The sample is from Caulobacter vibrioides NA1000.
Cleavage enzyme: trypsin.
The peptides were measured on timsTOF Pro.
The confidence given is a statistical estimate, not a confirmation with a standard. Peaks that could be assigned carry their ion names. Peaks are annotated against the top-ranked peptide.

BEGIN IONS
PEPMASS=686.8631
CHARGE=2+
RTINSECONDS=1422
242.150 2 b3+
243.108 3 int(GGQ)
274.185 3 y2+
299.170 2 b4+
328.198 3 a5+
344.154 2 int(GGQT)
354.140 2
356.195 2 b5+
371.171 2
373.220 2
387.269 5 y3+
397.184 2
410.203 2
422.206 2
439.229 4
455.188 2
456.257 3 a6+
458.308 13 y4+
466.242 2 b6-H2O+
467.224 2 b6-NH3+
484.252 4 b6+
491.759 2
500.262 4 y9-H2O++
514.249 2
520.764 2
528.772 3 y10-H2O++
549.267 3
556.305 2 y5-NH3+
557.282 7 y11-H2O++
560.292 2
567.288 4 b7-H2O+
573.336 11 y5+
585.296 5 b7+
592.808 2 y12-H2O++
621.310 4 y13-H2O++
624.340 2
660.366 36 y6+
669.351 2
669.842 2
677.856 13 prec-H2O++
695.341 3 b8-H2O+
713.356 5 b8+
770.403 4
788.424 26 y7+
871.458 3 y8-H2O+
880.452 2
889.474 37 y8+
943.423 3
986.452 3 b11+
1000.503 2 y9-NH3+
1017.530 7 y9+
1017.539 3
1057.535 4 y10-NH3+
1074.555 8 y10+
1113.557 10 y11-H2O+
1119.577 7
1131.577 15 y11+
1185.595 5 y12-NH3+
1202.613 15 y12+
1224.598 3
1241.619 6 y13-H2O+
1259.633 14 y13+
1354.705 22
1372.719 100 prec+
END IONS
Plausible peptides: {"LGAGGQTQSDALVR": "near certain"}
Modified residues: none; Monoisotopic mass: 1371.7106 Da; Precursor mass error: +0.7 ppm; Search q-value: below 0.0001; Protein match: Peptidoglycan binding domain/FecR protein (CCNA_03435, A0A0H3CEX3); Location: 272-285; Organism: Caulobacter vibrioides; Measured neutral mass: 1371.712 Da; Order taken from the database: V13-R14